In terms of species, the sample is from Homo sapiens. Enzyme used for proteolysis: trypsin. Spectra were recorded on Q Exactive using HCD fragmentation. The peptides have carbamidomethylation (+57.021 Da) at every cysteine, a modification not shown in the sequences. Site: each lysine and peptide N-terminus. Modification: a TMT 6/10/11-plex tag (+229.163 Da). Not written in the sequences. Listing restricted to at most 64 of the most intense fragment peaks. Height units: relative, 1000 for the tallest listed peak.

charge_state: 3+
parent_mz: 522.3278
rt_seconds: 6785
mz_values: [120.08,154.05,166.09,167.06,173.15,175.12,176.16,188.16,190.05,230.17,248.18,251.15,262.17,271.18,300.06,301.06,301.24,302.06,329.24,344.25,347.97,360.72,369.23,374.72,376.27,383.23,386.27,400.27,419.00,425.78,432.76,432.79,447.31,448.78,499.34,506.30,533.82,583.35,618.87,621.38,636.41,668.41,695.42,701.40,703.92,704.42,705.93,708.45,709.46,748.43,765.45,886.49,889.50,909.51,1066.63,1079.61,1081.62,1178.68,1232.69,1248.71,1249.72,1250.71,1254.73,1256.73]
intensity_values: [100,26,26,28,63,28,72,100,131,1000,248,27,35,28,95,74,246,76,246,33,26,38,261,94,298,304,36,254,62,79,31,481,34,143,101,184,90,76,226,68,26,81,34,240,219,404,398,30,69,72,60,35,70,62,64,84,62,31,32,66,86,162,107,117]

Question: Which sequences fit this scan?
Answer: VAVSDMKK
Assignment confidence: very high, 99%

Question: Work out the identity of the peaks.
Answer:
mz,ion
376.27,y1
432.79,y3 2+
1066.63,y5
533.82,y5 2+
583.35,y6 2+
618.87,y7 2+
329.24,b1
400.27,b2
499.34,b3
701.40,b5
301.24,a1
230.17,tag ion

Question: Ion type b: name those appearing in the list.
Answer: b1, b2, b3 and b5.